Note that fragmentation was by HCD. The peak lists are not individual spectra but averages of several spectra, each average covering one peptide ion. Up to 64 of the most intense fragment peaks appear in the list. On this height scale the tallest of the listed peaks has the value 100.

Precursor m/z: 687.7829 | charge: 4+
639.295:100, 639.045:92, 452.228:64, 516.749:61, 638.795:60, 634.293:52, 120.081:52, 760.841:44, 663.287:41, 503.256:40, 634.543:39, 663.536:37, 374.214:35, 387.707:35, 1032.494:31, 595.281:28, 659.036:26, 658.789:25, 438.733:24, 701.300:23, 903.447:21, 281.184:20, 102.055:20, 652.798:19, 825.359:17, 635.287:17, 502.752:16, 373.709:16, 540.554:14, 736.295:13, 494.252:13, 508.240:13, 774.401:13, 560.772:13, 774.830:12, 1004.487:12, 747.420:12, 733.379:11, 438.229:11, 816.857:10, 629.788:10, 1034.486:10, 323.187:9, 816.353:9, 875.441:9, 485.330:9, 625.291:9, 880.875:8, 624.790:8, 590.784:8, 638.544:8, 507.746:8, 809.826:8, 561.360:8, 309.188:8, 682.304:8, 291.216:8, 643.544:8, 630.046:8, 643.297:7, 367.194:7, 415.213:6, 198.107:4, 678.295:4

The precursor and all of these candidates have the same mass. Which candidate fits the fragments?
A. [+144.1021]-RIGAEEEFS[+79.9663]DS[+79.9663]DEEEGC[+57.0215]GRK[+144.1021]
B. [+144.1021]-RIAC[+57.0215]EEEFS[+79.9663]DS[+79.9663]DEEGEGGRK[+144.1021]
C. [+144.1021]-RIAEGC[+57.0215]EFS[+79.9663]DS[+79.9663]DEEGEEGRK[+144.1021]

Option B. b and y ions matched: 1 for A, 16 for B and 2 for C.

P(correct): 0.99
Fragment annotation:
  102.055 imm E
  120.081 imm F
  281.184 y4(2+)
  291.216 y1
  323.187 b4(2+)
  374.214 y6(2+)
  387.707 b5(2+)
  438.733 y7(2+)
  452.228 b6(2+)
  485.330 b3
  494.252 y8-H2O(2+)
  503.256 y8(2+)
  507.746 b7-H2O(2+)
  508.240 b7-NH3(2+)
  516.749 b7(2+)
  560.772 y9(2+)
  561.360 y4
  595.281 y10-H3PO4(2+)
  624.790 b9-H3PO4(2+)
  625.291 b9-H3PO4(2+)+i
  652.798 y11-H3PO4(2+)
  663.287 p-H3PO4(4+)
  663.536 p-H3PO4(4+)+i
  682.304 b10-H3PO4(2+)
  736.295 y12-H3PO4(2+)
  747.420 y6
  774.401 b5
  809.826 y13-H3PO4(2+)
  875.441 a6
  903.447 b6
  1004.487 a7
  1032.494 b7